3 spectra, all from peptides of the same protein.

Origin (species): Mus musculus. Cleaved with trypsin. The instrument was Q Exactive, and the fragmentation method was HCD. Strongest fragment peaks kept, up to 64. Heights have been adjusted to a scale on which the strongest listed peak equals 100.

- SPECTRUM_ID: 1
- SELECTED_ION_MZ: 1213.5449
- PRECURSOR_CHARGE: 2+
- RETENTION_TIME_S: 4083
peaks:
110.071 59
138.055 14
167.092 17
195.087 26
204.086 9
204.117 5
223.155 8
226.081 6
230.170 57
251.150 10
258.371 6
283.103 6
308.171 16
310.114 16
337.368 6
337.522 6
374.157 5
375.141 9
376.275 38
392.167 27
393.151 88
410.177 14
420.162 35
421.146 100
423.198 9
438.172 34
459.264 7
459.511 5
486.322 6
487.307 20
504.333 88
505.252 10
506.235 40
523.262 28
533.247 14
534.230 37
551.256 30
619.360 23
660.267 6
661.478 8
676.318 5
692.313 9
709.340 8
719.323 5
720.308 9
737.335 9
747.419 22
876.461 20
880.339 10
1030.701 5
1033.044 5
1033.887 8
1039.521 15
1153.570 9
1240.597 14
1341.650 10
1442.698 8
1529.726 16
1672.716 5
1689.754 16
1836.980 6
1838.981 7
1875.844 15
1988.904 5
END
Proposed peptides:
* QDGHLWC(+57.02)STTSNYEQDQK(+229.16) - 99%
Ions assigned: b4-NH3 = 421.146; y2 = 504.333; H immonium = 110.071; cleaved tag = 230.170; y1 = 376.275; b5-NH3 = 534.230; b4-H2O = 420.162; b4 = 438.172; b5 = 551.256; a5 = 523.262; internal-GH = 195.087; y3 = 619.360; y4 = 747.419; y2-NH3 = 487.307; y5 = 876.461; internal-GH-CO = 167.092; internal-GHL = 308.171; y12 = 1689.754; y11 = 1529.726; internal-DGH = 310.114; y6 = 1039.521; y13 = 1875.844; y8 = 1240.597; a4 = 410.177; b5-H2O = 533.247; internal-HL = 251.150; y9 = 1341.650; b7-NH3 = 880.339; b6-NH3 = 720.308; b6 = 737.335; internal-DGHL = 423.198; y7 = 1153.570; a6 = 709.340; internal-HL-CO = 223.155; y10 = 1442.698; y2-H2O = 486.322; b2-H2O = 226.081; b3-H2O = 283.103; y12-NH3 = 1672.716; y14 = 1988.904; b6-H2O = 719.323

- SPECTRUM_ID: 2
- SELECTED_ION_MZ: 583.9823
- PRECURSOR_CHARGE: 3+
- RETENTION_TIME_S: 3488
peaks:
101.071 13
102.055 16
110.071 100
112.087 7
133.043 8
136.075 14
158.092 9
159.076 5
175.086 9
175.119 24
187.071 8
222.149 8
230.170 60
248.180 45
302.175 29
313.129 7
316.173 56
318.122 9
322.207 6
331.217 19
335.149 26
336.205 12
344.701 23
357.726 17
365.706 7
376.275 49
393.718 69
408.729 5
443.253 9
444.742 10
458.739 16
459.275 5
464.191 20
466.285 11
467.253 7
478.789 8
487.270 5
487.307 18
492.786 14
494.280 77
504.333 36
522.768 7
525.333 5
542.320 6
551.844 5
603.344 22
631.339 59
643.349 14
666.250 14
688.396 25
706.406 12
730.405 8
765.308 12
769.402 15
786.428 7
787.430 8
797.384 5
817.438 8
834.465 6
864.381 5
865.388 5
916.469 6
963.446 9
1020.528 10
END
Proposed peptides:
* (+229.16)-TYHVGEQW(+15.99)QK(+229.16) - 90%
Ions assigned: H immonium = 110.071; b2 = 494.280; cleaved tag = 230.170; b3 = 631.339; b3 2+ = 316.173; y1 = 376.275; y2 = 504.333; y3-H2O = 688.396; a3 = 603.344; b1 = 331.217; y2-NH3 = 487.307; b6 2+ = 458.739; E immonium = 102.055; Y immonium = 136.075; Q immonium = 101.071; y3 = 706.406; a2 = 466.285; y6 = 1020.528; b5 = 787.430; b4 = 730.405; y4-NH3 = 817.438; internal-GE = 187.071; b4 2+ = 365.706; b7 2+ = 522.768; b6 = 916.469; y4 = 834.465; internal-GE-CO = 159.076

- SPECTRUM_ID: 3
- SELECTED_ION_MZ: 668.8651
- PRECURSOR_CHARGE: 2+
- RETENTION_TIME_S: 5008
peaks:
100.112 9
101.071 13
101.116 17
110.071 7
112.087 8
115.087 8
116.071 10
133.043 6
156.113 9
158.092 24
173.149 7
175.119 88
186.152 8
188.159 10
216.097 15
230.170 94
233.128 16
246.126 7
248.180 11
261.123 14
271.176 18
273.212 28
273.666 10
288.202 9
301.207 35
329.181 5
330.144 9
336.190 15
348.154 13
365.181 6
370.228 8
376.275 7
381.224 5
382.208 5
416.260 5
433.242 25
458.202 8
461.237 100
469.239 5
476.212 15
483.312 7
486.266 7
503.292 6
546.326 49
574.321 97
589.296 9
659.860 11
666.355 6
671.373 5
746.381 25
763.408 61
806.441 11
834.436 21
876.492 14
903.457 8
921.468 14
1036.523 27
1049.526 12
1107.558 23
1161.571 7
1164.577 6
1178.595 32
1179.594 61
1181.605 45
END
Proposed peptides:
* (+229.16)-AC(+57.02)IPYSQLR - 99%
Ions assigned: b2 = 461.237; b3 = 574.321; cleaved tag = 230.170; y1 = 175.119; y6 = 763.408; a3 = 546.326; b1 = 301.207; a1 = 273.212; y8 = 1036.523; a2 = 433.242; y6-NH3 = 746.381; y1-NH3 = 158.092; b5 = 834.436; y2-NH3 = 271.176; internal-PY-CO = 233.128; internal-PYSQ = 476.212; internal-SQ = 216.097; b6 = 921.468; internal-PY = 261.123; y7 = 876.492; Q immonium = 101.071; internal-PYS = 348.154; b7 = 1049.526; a5 = 806.441; p-H2O 2+ = 659.860; internal-PYS-H2O = 330.144; internal-PYSQL = 589.296; y2 = 288.202; R-NH3 immonium = 112.087; b6-H2O = 903.457; y4-NH3 = 486.266; C(cam) immonium = 133.043; y4 = 503.292; y5 = 666.355; b4 = 671.373; y6 2+ = 382.208; y3 = 416.260; internal-SQL = 329.181

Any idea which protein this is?
Fibronectin (Fn1, P11276).